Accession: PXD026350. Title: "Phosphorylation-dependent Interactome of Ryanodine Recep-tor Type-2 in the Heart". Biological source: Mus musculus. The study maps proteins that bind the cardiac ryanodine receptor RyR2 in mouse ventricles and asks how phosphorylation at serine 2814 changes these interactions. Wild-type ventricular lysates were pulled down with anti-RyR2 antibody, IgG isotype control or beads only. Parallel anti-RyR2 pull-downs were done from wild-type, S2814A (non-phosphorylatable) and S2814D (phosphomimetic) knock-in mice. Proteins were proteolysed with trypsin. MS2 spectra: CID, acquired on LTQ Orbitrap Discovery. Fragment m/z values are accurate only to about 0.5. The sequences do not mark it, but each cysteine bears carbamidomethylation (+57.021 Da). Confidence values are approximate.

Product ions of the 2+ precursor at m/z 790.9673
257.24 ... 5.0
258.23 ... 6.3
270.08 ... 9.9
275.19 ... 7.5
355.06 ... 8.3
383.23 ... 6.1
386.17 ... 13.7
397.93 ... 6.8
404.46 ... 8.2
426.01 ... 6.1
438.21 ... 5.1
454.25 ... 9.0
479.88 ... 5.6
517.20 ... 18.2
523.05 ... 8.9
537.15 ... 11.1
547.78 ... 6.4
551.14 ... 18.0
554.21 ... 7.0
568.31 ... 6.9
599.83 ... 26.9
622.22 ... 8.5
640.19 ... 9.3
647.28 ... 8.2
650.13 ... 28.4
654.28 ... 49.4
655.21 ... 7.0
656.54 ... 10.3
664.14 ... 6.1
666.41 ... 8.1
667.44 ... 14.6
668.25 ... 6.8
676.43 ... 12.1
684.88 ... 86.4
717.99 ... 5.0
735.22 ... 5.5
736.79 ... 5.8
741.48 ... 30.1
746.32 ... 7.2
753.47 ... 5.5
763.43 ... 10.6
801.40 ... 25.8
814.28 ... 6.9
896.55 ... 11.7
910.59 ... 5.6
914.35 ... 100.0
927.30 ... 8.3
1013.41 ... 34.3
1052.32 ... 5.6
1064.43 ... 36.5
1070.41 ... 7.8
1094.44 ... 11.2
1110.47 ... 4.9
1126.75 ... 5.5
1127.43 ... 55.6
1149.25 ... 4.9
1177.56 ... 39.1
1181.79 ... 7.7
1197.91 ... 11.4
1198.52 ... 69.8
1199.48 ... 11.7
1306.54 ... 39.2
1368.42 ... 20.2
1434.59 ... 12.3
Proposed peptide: VLGIANVLFHLEQK [almost certain, 99%]
Modified residues: none | Chemical formula: C74H121N19O19 | Calculated mass: 1579.9086 Da | Error: +7.2 ppm | Matched intensity: 79% | Protein match: Ryanodine receptor 2 (Ryr2, E9Q401) | Measured neutral mass: 1579.920 Da
Labelled peaks:
| m/z | ion |
|---|---|
| 914.35 | y7 |
| 684.88 | y12^2 |
| 1198.52 | y10 |
| 1127.43 | y9 |
| 654.28 | y5 |
| 1306.54 | b12 |
| 1177.56 | b11 |
| 1064.43 | b10 |
| 1013.41 | y8 |
| 741.48 | y13^2 |
| 650.13 | b7-NH3 |
| 599.83 | y10^2 |
| 801.40 | y6 |
| 1368.42 | y12 |
| 517.20 | y4 |
| 551.14 | b6-NH3 |
| 667.44 | b7 |
| 386.17 | y3-H2O |
| 1434.59 | b13 |
| 1199.48 | y10 isotope |
| 763.43 | b8-NH3 |
| 656.54 | y11^2 |
| 270.08 | b3 |
| 454.25 | b5 |
| 927.30 | b9 |
| 355.06 | a4 |
| 647.28 | y11-H2O^2 |
| 275.19 | y2 |
| 655.21 | y5 isotope |
| 568.31 | b6 |
| 668.25 | b7 isotope |
| 383.23 | b4 |
| 426.01 | a5 |
| 1110.47 | y9-NH3 |